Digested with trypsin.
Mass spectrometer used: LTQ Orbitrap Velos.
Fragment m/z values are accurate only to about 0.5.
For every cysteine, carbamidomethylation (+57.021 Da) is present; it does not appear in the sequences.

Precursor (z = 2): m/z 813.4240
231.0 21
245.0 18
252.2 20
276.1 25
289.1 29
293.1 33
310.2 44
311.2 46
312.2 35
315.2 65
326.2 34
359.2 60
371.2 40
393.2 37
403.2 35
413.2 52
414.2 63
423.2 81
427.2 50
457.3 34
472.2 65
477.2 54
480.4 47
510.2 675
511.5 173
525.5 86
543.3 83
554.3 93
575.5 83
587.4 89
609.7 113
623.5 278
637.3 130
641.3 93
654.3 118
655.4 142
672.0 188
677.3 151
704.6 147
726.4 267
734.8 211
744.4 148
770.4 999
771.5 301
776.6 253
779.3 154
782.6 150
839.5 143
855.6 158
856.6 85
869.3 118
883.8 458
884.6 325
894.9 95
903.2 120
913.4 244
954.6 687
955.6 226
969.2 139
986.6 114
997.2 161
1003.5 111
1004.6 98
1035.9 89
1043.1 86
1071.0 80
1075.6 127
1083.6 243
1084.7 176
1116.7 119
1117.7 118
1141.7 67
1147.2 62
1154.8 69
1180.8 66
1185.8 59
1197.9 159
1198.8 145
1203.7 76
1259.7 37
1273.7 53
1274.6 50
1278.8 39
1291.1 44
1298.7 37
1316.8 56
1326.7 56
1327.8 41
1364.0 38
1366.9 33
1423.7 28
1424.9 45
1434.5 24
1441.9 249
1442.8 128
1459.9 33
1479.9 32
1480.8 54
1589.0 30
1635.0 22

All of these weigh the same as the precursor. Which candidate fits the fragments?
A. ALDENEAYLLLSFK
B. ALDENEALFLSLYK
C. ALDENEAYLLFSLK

(B)

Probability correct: 99%
Ion assignments:
y2+: 310.2
y3+: 423.2
y4+: 510.2
y5+: 623.5
y6+: 770.4
y7+: 883.8
y8+: 954.6
y9+: 1083.6
y10+: 1197.9
y11+: 1326.7
y12+: 1441.9
b5+: 543.3
b9+: 1003.5
b10+: 1116.7
b11+: 1203.7
b12+: 1316.8
b13+: 1479.9
y2-NH3+: 293.1
y10-NH3+: 1180.8
y12-H2O+: 1423.7
b6-H2O+: 654.3
b6-NH3+: 655.4
b7-NH3+: 726.4
b8-NH3+: 839.5
b9-NH3+: 986.6
b11-H2O+: 1185.8
b12-H2O+: 1298.7
y6+ 13C: 771.5
y7+ 13C: 884.6
y8+ 13C: 955.6
y9+ 13C: 1084.7
y10+ 13C: 1198.8
y11+ 13C: 1327.8
y12+ 13C: 1442.8